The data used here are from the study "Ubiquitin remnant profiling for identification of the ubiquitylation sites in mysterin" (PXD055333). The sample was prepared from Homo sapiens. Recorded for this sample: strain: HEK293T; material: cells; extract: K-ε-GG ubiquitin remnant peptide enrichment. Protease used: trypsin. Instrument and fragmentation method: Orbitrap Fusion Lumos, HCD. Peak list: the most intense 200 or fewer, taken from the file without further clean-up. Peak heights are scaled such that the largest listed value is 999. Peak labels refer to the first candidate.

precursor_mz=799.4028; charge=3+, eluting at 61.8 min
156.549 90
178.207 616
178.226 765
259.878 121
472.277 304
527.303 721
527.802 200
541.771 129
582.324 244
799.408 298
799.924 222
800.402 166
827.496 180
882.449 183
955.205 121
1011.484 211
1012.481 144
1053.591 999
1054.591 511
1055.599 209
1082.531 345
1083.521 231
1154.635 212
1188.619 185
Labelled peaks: y4 472.277, y6 827.496, y8 1053.591, y8++ 527.303, y9 1154.635, b7 882.449, b8 1011.484, b9 1082.531, b9++ 541.771, precursor+++ 799.408, internal PELK[GG] 582.324, y8++ 13C 527.802, b8 13C 1012.481, y8 13C 1054.591, y8 13C2 1055.599
Proposed peptide: FLNEHLQEAC[Carbamidomethyl]TPELK[GG]PVEK (0.90)
Formula: C105H166N28O34S
Share of listed intensity explained: 66%
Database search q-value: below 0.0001
Organism: Homo sapiens
Neutral mass: 2395.187 Da
Residues the ladder does not order: F1-Q7, P12-E13, L14-K15, P16-K19